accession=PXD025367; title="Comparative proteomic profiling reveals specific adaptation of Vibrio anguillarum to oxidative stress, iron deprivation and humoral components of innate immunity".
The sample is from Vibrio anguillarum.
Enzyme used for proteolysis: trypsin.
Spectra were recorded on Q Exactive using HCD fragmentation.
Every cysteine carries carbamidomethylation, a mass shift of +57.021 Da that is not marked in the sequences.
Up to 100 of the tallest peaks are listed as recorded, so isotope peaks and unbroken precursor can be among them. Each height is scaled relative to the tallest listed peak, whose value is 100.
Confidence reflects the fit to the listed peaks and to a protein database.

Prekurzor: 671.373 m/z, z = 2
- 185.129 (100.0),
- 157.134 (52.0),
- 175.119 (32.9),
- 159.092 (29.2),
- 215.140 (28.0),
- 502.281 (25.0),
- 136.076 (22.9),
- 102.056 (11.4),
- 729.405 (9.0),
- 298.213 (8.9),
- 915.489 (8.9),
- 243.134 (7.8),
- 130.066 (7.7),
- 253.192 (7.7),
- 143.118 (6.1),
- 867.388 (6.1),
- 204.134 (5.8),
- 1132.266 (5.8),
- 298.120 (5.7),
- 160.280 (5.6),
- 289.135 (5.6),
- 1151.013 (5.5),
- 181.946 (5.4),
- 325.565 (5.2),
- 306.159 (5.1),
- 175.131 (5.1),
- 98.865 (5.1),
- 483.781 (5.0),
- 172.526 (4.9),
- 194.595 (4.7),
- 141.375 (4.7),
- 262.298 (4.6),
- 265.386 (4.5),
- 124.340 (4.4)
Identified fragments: 175.12 y1 +R; 306.16 y2 +M; 502.28 y4 +PV; 729.41 y6 +NL; 915.49 y7 +W; 185.13 b2 +LA; 298.21 b3 +L; 289.14 y2-NH3; 157.13 a2; 215.14 int. LE-CO; 243.13 int. LE; 102.06 imm. E; 159.09 imm. W
Suggested sequence: LALEWNLPVMR
Estimated confidence: 99%
Theoretical neutral mass: 1340.7275 Da
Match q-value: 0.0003
Neutral mass: 1340.731 Da